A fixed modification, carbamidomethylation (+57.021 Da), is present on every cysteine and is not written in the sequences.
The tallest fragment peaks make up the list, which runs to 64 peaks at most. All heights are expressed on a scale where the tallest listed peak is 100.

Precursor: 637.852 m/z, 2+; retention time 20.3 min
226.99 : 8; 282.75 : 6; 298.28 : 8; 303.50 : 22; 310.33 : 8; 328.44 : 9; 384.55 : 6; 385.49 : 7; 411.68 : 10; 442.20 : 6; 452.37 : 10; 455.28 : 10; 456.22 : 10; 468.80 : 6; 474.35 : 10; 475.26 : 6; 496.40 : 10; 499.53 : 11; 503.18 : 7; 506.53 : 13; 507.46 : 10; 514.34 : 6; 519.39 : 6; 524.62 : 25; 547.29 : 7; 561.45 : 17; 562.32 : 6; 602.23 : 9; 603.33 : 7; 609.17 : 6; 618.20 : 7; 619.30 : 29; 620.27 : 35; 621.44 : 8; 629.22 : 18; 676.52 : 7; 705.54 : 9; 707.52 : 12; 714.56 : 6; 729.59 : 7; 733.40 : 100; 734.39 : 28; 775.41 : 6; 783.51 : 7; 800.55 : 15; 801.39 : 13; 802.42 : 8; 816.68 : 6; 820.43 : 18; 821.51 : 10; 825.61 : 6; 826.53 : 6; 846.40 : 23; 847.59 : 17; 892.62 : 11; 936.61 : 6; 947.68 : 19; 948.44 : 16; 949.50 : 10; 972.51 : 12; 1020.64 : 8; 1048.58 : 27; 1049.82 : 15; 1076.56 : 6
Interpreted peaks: 303.50 -> y2 +KR; 561.45 -> y4 +EE; 676.52 -> y5 +D; 733.40 -> y6 +G; 846.40 -> y7 +L; 947.68 -> y8 +T; 474.35 -> y8++; 1048.58 -> y9 +T; 226.99 -> b2 +LL; 328.44 -> b3 +T; 714.56 -> b7; 972.51 -> b9 +EE; 310.33 -> b3-H2O; 825.61 -> b8-H2O; 514.34 -> a5; 629.22 -> p-H2O++; 562.32 -> y4 13C; 734.39 -> y6 13C
Match: LLTTLGDEEKR
Conf.: very high
Modifications: none | Share of listed intensity explained: 41% | Protein: Secreted protein (SLIV_35580, A0ABN4E4M7) | Position in protein: 180-190 | Taxon: Streptomyces lividans | Precursor neutral mass: 1273.689 Da | Order not shown by the fragments: K10-R11

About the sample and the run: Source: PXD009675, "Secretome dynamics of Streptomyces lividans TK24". The sample was prepared from Streptomyces lividans TK24. The sample: strain: TK24; material: culture supernatant (secretome); medium: minimal medium; time: late-log exponential phase; method: in-solution digestion. The proteins were cleaved with trypsin. Spectra were acquired by CID fragmentation. The fragment scans are low resolution (about ±0.5 m/z).